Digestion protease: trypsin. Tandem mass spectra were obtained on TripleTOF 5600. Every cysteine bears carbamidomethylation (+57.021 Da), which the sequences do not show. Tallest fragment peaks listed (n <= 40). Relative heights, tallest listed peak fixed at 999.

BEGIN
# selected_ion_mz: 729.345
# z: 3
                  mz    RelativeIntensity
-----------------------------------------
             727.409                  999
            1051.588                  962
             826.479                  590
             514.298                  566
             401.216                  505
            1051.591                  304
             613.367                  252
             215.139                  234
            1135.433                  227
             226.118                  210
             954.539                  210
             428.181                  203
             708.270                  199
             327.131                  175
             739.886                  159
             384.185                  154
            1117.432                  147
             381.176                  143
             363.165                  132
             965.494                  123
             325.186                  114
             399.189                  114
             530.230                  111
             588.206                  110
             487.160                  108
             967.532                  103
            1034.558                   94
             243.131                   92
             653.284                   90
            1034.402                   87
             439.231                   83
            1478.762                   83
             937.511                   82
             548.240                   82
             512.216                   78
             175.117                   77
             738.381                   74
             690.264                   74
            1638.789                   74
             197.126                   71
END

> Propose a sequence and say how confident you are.
- ELSSMCPNDTPQVNVLPER	almost certain

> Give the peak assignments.
y_1 175.12, a_2 215.14, internal PQ 226.12, b_2 243.13, internal PQV 325.19, internal PND 327.13, y_3-NH3 384.19, b_4-H2O 399.19, y_3 401.22, internal PNDT 428.18, internal PQVN 439.23, internal CPND 487.16, y_4 514.30, b_5-H2O 530.23, b_5 548.24, y_5 613.37, b_6-H2O 690.26, b_6 708.27, y_6 727.41, y_13²⁺ 739.89, y_7 826.48, y_8-NH3 937.51, y_8 954.54, b_9 1034.40, y_9-NH3 1034.56, y_9 1051.59, b_10-H2O 1117.43, b_10 1135.43, y_13 1478.76, y_14 1638.79

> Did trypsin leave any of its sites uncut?
Zero.

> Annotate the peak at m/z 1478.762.
The ion observed at m/z 1478.762 is y_13. It represents the last 13 residues (PNDTPQVNVLPER), charge 1+.